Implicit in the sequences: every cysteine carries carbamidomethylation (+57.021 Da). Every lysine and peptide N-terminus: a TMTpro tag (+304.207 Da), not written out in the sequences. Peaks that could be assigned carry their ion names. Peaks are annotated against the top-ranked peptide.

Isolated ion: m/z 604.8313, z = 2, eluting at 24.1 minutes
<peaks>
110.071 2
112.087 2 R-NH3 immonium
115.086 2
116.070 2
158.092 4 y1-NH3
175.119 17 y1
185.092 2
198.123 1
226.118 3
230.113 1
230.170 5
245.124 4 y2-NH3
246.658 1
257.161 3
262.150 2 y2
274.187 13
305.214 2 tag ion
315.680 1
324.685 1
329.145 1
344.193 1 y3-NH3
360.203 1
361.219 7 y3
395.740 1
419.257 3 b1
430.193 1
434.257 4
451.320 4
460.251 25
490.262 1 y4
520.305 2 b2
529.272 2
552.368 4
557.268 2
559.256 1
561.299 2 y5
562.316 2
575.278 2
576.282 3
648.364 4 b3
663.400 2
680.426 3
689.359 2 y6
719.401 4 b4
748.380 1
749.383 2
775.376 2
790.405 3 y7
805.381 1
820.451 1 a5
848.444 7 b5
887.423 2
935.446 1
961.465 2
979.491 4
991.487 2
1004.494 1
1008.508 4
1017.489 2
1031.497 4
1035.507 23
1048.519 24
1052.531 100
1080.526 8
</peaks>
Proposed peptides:
* NTQAEVSR - very strong, 99%
Formula: C43[13C]7H86N14[15N]2O18; Error: -0.1 ppm; Matched intensity: 20%; Bond coverage: 7 of 7; From protein: Ribosomal protein S6 kinase alpha-4 (Rps6ka4, Q9Z2B9); Organism: Mus musculus; Observed mass: 1207.648 Da; Residues whose order the peaks leave open: none

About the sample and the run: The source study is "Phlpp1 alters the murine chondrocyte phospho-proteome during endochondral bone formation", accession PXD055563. The analysed material came from Mus musculus. Sample conditions: material: chondrocytes; extract: total protein (unenriched); fraction: 02. Protease used: trypsin. Mass spectrometer used: Orbitrap Fusion Lumos.